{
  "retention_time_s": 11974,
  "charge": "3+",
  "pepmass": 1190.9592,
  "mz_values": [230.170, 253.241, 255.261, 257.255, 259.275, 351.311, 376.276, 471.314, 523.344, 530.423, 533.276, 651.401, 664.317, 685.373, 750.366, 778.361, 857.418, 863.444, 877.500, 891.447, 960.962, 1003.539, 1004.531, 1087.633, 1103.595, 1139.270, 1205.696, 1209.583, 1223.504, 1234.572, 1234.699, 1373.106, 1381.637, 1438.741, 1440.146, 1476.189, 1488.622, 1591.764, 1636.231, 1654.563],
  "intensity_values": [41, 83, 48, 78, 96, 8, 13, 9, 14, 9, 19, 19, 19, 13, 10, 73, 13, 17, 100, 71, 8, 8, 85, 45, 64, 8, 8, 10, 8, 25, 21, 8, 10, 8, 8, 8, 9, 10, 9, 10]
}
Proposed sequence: (tmt)-SSEMNILVPK(tmt)DDGDFTEFPLPEQFK(tmt)
Estimated confidence: confident
Alternative assignments: n/a
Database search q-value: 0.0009
Organism: Mytilus galloprovincialis
Residues the ladder does not order: S1-E3, P9-E17, P19-L20, P21-E22
Identified fragments: 230.170 (cleaved tag); 376.276 (y1); 523.344 (y2); 533.276 (b3); 651.401 (y3); 664.317 (b4); 685.373 (PK(tmt)DD internal); 750.366 (a5); 778.361 (b5); 857.418 (PK(tmt)DDGD internal); 863.444 (a6); 877.500 (y5); 891.447 (b6); 1004.531 (b7); 1087.633 (y7); 1103.595 (b8); 1234.699 (y8)

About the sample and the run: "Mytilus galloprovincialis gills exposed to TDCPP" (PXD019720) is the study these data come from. Material from Mytilus galloprovincialis was analysed. Recorded for this sample: run type: fraction series; material: gills; mixed conditions: control, solvent control (acetone) and TDCPP 10 µg/L at 7 and 28 days; extract: high pH reversed-phase peptide fraction; fraction: fraction 5. Proteolysis: trypsin. Mass spectrometer used: LTQ Orbitrap Elite.